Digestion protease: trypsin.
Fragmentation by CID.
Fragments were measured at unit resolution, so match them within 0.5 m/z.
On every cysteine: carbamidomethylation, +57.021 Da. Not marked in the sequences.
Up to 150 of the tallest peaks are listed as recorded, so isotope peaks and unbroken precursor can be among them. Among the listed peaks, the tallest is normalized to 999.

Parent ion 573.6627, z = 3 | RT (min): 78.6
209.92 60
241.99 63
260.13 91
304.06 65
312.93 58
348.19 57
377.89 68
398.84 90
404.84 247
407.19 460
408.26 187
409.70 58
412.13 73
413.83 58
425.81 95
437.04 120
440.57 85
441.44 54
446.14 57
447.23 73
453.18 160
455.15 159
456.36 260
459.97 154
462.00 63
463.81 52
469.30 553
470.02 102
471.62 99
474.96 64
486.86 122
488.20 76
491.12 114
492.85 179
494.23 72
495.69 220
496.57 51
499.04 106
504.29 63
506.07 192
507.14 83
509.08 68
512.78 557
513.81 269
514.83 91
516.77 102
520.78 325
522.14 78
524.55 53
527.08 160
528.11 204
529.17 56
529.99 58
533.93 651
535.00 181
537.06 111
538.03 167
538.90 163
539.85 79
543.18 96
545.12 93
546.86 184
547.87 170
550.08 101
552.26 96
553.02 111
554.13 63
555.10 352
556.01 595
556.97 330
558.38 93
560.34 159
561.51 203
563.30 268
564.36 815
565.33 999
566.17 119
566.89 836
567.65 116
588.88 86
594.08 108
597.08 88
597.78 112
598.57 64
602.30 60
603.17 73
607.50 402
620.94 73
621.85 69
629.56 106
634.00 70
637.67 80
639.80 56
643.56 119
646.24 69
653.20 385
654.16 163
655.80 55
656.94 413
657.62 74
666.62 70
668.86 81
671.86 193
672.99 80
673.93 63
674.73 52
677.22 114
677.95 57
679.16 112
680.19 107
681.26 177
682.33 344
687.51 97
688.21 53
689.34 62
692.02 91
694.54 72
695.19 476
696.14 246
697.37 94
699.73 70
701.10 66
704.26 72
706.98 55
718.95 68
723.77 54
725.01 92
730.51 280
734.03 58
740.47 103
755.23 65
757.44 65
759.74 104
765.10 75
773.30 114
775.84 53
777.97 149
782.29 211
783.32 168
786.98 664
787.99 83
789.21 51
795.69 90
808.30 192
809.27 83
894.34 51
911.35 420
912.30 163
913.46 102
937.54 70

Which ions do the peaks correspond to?
m/z 260.13: y2 +LK
m/z 407.19: y3 +F
m/z 506.07: y4 +V
m/z 782.29: y6 +EF
m/z 911.35: y7 +E
m/z 456.36: y7++
m/z 512.78: y8++ +I
m/z 527.08: b5
m/z 695.19: b7 +PA
m/z 808.30: b8 +I
m/z 404.84: b8++
m/z 937.54: b9 +E
m/z 469.30: b9++
m/z 533.93: b10++ +E
m/z 607.50: b11++ +F
m/z 656.94: b12++ +V
m/z 786.98: b14++ +FL
m/z 653.20: y5 or y11++
m/z 730.51: b13++ or y13-H2O++
m/z 507.14: y4 isotope
m/z 696.14: b7 isotope
m/z 809.27: b8 isotope
m/z 912.30: y7 isotope

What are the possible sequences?
1) KIGDIPAIEEFVFLK, 0.99

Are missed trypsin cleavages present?
The sequence shows 1: after K1.